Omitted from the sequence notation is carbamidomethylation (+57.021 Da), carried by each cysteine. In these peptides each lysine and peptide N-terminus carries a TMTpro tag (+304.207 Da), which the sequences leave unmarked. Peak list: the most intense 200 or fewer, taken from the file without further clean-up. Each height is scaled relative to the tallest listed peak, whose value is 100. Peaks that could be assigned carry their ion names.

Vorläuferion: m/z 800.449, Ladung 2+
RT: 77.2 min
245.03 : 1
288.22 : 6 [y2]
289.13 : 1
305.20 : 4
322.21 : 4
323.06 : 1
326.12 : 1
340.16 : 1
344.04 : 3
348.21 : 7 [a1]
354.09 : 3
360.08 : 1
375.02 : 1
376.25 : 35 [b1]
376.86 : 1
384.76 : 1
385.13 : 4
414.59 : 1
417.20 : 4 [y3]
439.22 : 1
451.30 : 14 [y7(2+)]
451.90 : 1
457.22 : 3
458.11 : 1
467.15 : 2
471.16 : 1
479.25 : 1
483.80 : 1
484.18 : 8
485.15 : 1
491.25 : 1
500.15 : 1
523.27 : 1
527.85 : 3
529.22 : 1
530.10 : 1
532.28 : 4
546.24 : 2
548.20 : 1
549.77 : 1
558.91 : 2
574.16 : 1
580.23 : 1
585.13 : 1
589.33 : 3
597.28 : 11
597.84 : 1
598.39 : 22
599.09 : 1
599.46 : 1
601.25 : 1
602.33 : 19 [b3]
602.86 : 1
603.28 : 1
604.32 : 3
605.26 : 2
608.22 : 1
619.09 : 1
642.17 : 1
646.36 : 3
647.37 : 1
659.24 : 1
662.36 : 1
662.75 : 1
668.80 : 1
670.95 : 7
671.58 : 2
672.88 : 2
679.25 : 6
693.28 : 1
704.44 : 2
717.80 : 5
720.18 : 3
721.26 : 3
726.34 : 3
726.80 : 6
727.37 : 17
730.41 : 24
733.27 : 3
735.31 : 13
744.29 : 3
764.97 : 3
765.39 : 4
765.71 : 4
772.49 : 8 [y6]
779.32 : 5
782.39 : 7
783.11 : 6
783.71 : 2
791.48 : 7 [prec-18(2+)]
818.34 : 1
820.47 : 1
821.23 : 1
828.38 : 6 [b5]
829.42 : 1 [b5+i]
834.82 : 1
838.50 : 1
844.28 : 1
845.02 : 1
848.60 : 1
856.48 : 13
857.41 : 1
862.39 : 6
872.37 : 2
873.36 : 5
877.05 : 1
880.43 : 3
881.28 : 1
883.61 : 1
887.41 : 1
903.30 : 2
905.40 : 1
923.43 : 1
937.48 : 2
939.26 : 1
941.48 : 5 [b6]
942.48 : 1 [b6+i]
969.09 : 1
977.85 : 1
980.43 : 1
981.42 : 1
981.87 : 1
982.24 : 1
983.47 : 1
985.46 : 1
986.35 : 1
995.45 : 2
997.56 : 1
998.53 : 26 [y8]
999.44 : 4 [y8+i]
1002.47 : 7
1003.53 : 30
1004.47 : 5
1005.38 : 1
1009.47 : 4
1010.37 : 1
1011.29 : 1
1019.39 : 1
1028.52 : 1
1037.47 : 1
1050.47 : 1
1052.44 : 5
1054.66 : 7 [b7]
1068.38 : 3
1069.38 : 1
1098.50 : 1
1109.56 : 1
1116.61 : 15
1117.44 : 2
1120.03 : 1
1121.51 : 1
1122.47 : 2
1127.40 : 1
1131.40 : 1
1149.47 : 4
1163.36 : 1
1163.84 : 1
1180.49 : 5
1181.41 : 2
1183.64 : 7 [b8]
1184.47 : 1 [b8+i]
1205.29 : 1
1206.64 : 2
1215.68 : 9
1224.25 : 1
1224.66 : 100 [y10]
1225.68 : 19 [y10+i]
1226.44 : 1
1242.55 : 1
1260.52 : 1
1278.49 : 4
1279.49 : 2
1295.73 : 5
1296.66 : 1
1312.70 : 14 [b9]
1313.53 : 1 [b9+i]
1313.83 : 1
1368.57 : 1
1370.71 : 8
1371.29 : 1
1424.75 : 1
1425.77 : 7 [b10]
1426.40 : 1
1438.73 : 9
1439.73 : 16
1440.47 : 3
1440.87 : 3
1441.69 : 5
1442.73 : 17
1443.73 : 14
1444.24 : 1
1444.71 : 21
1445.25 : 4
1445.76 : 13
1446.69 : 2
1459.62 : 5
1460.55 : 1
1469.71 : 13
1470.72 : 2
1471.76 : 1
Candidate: APEPELIEELR
Estimated confidence: very high, 99%
Alternatives: nothing close
Intensity explained: 34% | Backbone bonds with an ion: 9 of 10 | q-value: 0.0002 | From protein: CobN component of cobalt chelatase involved in B12 biosynthesis (KY5_6081c, A0A291QHA5) | Taxon: Streptomyces formicae | Neutral mass: 1598.883 Da

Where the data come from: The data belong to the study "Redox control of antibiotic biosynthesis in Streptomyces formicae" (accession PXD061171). The biological source of the sample is Streptomyces formicae. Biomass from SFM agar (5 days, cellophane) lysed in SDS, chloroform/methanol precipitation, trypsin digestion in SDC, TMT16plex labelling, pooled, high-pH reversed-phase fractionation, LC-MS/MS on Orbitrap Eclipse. Experimental condition: material: whole-cell biomass; medium: SFM agar; time: 5 days growth. The digesting enzyme was trypsin. Acquired on Orbitrap Eclipse with CID. Fragment tolerance: 0.5 m/z.